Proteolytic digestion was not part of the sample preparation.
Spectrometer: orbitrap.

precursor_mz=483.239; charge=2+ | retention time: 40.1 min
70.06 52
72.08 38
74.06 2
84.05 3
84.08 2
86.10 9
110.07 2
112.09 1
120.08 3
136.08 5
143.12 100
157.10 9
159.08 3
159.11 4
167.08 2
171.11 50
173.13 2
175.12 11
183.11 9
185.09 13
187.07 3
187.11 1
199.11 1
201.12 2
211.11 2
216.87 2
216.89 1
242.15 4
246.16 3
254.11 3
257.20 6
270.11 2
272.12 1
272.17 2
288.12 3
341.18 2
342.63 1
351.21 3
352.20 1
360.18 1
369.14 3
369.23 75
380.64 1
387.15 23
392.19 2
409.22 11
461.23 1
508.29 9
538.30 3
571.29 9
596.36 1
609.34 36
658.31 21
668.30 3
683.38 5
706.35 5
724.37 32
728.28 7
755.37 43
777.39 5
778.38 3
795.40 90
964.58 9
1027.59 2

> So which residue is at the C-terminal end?
R (arginine).

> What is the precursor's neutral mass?
The value is 964.463 Da, the product of (m/z − 1.00728) and 2.

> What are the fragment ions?
70.06 P immonium, 72.08 V immonium, 84.05 a1, 112.09 R-NH3 immonium, 175.12 y1, 183.11 a2, 211.11 b2, 254.11 internal PSS-H2O, 272.12 internal PSS, 272.17 y2, 351.21 y3-H2O, 352.20 y3-NH3, 369.23 y3, 387.15 internal PSSD, 571.29 y5, 658.31 y6, 755.37 y7

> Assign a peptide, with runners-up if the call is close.
1. [Gln->pyro-Glu]-QVPSSDPPR	0.99

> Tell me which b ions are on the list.
b2.

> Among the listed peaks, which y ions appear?
y1, y2, y3, y5, y6 and y7.

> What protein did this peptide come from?
Melanoma-associated antigen B2 (MAGEB2, O15479), residues 262 to 270 (shared; other genes: 1).